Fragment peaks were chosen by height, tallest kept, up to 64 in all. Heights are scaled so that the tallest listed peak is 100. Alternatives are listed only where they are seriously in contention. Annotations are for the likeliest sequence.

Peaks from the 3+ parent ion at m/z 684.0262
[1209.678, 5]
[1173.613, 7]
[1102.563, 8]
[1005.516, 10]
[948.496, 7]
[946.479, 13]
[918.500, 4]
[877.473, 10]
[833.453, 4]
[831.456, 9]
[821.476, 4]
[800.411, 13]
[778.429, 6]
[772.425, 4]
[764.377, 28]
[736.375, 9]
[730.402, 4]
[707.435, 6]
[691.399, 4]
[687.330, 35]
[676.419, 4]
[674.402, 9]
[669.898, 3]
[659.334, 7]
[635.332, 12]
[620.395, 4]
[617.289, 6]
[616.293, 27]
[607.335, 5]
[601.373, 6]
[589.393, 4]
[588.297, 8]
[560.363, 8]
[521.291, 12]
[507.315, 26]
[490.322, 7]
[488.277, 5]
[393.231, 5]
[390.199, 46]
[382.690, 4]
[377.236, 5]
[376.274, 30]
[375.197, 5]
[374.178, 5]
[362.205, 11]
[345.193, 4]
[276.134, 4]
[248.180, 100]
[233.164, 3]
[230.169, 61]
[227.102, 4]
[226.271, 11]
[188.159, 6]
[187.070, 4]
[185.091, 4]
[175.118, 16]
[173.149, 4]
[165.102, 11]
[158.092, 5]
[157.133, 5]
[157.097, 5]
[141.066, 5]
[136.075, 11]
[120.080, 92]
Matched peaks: 175.118 [y1] | 375.197 [y3] | 488.277 [y4] | 601.373 [y5] | 730.402 [y6] | 831.456 [y7] | 946.479 [y8] | 1102.563 [y10] | 1173.613 [y11] | 393.231 [b1] | 521.291 [b2] | 635.332 [b3] | 764.377 [b4] | 948.496 [b6] | 1005.516 [b7] | 158.092 [y1-17] | 607.335 [a3] | 136.075 [immonium Y] | 230.169 [whole tag]
Candidate sequences:
#1 (tmt)-YQNELAGVDTELLAER [0.99]
Chemical formula: C86[13C]4H145N22[15N]O31
Calculated monoisotopic mass: 2049.0581 Da
Mass error: -0.7 ppm
Share of listed intensity explained: 28%
Backbone bonds with an ion: 14 of 15
Taxon: Homo sapiens

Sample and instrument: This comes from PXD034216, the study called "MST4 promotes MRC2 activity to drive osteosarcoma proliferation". Source organism: Homo sapiens. Conditions of this sample: strain: SaOS-2; material: osteosarcoma cells; tmt mix: MST4 overexpression and empty vector control, three replicates each. Enzyme: trypsin. Peptides were fragmented with HCD and the spectra were recorded on Orbitrap Fusion.